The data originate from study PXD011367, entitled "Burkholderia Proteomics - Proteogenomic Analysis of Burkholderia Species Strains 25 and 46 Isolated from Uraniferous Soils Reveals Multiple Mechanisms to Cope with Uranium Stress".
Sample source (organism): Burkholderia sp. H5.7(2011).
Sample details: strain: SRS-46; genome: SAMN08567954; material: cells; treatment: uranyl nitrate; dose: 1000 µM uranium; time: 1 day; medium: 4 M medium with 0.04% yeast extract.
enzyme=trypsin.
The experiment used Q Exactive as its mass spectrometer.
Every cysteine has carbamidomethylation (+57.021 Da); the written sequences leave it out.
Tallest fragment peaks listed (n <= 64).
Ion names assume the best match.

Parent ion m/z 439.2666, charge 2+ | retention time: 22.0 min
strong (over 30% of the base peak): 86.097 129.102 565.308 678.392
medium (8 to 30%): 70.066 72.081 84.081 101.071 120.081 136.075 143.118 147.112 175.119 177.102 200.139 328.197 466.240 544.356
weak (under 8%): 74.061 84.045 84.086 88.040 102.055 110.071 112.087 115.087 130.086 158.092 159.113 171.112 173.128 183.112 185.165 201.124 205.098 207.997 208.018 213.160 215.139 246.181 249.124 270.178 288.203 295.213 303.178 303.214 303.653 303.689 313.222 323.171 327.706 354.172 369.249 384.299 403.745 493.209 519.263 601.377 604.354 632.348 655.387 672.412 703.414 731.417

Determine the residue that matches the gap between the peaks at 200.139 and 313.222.
For a gap of 113.083, the match is leucine or isoleucine (L/I), with residue mass 113.084.

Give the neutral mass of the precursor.
In daltons, 876.519, from (m/z − 1.00728) × 2.

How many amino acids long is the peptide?
Its length is 8 residues.

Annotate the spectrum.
{"y1": 175.12, "y3": 303.18, "y4": 466.24, "y5": 565.31, "y6": 678.39, "y7++": 403.75, "b2": 200.14, "b3": 313.22, "b7": 703.41, "y1-NH3": 158.09, "b2-NH3": 183.11, "b3-H2O": 295.21, "int LV-CO": 185.17, "int LV": 213.16, "immonium V": 72.08, "immonium K-NH3": 84.08, "immonium L/I": 86.10, "immonium R-NH3": 112.09, "immonium Y": 136.08}

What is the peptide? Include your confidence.
AKLVYAGR
Assignment confidence: 99%

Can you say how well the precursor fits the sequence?
We calculate m/z 439.2663, so the error is +0.6 ppm.

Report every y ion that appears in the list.
y1, y3, y4, y5, y6 and y7.

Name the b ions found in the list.
b2, b3 and b7.

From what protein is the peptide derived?
Medium/long-chain acyl-CoA thioesterase YigI (DM43_2182, A0AA88Z2H2, Burkholderia cepacia), residues 97 to 104; the same sequence is also encoded elsewhere (other genes: 9).